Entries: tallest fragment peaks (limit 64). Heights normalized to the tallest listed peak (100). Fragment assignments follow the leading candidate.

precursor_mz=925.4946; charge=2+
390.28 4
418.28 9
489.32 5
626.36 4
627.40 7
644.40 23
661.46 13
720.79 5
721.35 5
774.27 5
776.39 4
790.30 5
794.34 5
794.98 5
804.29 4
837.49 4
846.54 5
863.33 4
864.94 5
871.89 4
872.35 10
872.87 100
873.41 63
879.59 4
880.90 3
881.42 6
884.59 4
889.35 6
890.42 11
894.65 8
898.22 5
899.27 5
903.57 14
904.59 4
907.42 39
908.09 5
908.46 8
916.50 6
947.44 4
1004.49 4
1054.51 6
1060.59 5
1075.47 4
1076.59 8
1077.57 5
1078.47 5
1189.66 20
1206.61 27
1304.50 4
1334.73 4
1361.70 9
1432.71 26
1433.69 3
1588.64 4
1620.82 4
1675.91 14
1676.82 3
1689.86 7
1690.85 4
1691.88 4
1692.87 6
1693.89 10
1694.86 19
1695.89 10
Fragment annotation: 644.40 = y5 | 846.54 = y7 | 947.44 = y8 | 1060.59 = y9 | 1189.66 = y10 | 1361.70 = y12 | 1432.71 = y13 | 418.28 = b1 | 489.32 = b2 | 661.46 = b4 | 903.57 = b6 | 1004.49 = b7 | 1206.61 = b9 | 1334.73 = b10 | 1675.91 = b13 | 626.36 = y5-H2O | 627.40 = y5-NH3 | 390.28 = a1 | 916.50 = p-H2O 2+ | 904.59 = b6 isotope | 1433.69 = y13 isotope | 1676.82 = b13 isotope
Match: (+304.21)-IAGDELTSDQLIDR (0.99)
Elemental formula: C72[13C]7H133N19[15N]2O29; Mass error: -0.4 ppm; Matched intensity: 33%; From protein: Enolase (eno, A0A291QCA6); Protein positions: 260-273; Protein's organism: Streptomyces formicae; Precursor neutral mass: 1848.975 Da

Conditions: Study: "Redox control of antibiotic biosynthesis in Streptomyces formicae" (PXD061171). In terms of species, the sample is from Streptomyces formicae. Conditions of this sample: material: whole-cell biomass; medium: SFM agar; time: 5 days growth. Proteolytic enzyme: trypsin. Instrument = Orbitrap Eclipse; fragmentation = CID. Low-resolution MS/MS; allow 0.5 m/z on fragment masses.